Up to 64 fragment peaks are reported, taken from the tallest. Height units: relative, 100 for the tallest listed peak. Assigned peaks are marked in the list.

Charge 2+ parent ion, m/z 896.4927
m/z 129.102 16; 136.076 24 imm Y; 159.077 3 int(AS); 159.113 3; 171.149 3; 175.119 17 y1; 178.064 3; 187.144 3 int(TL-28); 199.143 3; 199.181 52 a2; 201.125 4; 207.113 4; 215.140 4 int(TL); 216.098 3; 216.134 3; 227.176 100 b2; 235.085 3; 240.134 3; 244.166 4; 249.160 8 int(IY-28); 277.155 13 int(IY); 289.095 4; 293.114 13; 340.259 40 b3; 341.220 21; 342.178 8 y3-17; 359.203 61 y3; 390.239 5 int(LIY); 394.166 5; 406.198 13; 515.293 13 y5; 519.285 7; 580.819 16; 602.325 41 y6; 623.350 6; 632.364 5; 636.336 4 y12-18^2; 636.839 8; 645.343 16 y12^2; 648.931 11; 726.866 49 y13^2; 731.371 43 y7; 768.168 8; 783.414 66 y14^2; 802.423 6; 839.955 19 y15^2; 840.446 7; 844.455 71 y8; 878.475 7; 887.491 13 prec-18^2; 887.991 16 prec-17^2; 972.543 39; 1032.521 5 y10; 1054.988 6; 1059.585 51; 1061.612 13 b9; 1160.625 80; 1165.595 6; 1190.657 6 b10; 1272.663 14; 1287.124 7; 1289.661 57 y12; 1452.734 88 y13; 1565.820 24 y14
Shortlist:
1. LLIYK[Carboxymethyl]ASTLESGVPSR | fair, 75%
2. another sequence or form | speculative, 25%
Observed mass: 1790.971 Da

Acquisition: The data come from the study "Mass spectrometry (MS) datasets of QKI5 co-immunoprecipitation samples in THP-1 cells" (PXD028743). The analysed material came from Homo sapiens. The sample: strain: THP-1; material: nuclear lysate; treatment: IgG control immunoprecipitation. Proteolysis: trypsin. Peptides were fragmented with HCD and the spectra were recorded on Q Exactive.